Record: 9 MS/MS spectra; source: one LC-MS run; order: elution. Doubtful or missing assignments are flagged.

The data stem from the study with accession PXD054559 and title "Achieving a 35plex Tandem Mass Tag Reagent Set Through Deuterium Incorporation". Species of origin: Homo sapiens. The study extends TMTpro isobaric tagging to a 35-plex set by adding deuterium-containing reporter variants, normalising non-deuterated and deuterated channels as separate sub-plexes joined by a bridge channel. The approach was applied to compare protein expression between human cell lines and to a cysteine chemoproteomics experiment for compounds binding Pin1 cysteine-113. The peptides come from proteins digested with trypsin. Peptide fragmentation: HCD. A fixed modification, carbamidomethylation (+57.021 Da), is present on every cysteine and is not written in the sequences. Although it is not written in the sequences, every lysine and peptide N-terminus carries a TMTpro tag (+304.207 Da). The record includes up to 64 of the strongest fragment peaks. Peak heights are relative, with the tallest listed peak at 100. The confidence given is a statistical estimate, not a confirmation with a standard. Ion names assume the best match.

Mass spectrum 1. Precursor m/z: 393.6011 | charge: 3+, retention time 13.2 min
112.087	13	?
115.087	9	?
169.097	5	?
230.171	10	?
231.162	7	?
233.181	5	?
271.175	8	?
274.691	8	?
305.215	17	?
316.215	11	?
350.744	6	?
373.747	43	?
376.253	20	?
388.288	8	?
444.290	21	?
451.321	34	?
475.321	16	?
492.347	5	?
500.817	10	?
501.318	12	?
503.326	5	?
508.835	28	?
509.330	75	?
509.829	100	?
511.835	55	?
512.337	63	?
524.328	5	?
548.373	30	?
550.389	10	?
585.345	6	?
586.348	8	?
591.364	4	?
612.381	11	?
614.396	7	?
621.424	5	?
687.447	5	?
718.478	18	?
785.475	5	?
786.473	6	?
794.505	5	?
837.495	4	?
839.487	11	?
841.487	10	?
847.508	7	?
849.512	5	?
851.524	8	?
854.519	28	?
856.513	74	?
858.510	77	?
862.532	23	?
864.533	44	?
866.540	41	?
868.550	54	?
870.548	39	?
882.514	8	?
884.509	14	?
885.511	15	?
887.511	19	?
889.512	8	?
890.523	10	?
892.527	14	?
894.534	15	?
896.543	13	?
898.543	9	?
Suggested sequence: not identified

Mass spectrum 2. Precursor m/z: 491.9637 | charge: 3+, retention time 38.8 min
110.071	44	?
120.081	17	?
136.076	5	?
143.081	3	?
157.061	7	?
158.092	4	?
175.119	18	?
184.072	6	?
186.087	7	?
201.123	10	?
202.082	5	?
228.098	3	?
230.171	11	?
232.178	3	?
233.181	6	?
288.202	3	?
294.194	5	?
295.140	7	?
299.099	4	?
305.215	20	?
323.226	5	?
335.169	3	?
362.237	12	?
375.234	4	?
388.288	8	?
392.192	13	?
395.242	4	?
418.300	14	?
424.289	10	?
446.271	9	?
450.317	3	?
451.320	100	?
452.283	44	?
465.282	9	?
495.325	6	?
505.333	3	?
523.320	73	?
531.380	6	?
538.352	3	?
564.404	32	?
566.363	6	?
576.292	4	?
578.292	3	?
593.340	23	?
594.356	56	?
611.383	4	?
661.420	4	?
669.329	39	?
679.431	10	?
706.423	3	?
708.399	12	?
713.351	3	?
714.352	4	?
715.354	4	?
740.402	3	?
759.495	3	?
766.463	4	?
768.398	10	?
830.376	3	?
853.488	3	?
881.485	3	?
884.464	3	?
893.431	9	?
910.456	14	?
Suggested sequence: no peptide assigned

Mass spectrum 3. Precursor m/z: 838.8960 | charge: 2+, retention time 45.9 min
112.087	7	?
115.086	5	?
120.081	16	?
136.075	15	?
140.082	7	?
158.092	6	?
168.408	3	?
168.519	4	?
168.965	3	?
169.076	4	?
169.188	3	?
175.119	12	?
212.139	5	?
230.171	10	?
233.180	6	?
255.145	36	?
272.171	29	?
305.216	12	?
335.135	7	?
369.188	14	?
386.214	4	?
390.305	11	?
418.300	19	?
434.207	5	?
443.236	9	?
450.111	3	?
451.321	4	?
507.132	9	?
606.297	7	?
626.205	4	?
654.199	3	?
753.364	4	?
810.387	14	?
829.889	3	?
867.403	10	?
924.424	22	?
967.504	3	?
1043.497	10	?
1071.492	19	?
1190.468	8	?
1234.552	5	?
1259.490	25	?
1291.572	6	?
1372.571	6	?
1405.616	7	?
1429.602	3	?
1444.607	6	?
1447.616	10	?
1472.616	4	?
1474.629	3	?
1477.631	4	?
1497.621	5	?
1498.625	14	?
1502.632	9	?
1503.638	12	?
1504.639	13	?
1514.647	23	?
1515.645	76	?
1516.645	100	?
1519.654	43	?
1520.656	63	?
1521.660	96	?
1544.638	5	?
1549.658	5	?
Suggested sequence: none found

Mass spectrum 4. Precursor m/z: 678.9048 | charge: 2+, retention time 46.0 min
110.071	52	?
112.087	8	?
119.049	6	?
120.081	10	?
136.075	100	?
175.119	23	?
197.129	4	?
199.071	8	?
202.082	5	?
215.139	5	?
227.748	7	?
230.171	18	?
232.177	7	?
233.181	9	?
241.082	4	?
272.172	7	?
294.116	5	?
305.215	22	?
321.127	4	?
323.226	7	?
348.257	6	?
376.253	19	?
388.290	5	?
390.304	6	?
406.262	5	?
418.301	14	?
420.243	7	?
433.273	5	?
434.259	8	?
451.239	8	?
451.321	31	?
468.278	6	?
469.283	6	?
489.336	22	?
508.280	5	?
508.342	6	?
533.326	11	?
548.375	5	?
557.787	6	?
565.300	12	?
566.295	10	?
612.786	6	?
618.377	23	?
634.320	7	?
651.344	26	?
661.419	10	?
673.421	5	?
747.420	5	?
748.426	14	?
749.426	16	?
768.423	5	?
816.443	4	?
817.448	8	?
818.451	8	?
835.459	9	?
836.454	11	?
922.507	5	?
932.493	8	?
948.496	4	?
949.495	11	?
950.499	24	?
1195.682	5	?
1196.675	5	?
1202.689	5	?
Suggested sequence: no peptide assigned

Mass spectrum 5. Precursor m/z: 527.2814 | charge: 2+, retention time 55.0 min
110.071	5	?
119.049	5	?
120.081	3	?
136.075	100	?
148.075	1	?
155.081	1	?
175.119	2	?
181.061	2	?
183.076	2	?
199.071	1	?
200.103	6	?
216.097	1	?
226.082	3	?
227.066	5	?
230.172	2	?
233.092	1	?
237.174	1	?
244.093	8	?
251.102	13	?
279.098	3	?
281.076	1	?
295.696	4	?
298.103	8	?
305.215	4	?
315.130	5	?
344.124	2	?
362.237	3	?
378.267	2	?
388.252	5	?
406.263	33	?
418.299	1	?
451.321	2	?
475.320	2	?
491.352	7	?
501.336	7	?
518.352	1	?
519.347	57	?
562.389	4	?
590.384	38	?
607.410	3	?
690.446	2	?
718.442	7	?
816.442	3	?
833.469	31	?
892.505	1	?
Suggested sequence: unknown

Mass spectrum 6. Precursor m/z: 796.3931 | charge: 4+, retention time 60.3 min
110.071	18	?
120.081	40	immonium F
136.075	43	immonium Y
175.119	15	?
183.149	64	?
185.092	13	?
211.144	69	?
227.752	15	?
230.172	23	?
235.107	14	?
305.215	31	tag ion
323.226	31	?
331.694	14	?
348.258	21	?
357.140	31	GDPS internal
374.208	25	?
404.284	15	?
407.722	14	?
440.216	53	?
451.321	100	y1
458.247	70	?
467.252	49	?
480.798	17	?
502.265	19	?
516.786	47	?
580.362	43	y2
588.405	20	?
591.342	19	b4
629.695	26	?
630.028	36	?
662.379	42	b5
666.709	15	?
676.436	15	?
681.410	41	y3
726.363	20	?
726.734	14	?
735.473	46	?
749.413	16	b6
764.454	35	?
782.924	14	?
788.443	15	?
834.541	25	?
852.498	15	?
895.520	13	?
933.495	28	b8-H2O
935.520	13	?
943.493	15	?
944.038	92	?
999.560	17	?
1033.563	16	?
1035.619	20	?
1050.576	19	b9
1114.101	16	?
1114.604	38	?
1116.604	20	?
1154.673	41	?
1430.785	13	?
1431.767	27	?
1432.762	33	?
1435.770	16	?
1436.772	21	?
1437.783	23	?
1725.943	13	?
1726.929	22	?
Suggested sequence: GATGASTTVYAIEANGDPSGDFDTEK
Est. probability: 90%

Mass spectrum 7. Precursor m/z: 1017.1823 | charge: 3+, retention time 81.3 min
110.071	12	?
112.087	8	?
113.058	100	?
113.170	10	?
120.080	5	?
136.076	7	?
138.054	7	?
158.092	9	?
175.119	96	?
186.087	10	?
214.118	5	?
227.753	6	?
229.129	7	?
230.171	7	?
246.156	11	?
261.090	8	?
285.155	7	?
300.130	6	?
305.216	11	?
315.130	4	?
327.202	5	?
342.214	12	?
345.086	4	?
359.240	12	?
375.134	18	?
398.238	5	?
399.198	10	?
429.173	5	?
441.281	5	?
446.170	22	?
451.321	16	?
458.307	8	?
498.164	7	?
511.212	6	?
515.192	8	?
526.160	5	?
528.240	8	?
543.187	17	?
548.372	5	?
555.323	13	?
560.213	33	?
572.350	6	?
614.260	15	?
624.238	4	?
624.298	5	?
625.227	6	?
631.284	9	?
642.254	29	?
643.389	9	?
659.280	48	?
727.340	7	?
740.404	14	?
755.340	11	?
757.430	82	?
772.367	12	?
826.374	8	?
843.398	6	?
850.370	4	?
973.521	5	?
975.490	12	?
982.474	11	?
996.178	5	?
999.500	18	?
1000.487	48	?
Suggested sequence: no peptide assigned

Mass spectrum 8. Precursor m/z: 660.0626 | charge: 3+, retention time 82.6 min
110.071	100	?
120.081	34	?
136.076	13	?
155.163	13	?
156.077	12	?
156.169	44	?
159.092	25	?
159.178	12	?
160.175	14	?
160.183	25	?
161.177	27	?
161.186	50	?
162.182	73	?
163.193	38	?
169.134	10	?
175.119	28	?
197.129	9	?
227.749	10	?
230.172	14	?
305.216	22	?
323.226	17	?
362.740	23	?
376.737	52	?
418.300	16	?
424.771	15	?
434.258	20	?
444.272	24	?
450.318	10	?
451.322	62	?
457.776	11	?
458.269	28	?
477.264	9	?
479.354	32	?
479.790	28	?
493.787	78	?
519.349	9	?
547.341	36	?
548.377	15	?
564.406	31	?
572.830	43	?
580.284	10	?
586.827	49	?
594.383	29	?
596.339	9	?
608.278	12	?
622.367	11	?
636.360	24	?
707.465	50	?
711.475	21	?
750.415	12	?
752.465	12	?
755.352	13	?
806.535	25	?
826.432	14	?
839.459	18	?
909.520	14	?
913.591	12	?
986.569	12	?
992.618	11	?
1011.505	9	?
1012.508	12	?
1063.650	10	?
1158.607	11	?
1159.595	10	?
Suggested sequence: unknown

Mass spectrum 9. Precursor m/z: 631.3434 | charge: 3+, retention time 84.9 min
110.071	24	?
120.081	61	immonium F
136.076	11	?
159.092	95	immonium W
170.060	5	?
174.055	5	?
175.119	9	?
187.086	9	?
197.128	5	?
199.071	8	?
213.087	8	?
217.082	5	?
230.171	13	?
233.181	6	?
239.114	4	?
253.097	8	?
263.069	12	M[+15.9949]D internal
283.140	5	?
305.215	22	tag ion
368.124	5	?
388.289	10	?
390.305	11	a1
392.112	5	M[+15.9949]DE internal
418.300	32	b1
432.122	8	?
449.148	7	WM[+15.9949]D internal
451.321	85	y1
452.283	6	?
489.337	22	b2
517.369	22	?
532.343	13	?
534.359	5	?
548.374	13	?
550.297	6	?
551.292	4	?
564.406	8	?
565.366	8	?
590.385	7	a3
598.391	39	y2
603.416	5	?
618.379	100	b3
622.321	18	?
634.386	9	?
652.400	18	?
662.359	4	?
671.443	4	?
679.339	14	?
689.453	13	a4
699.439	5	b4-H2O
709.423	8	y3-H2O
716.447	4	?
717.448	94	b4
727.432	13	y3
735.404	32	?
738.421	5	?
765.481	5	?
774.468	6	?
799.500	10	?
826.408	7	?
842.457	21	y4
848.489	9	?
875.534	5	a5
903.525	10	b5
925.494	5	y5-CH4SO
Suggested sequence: LAEVWM[+15.9949]DEFK
Est. probability: 99%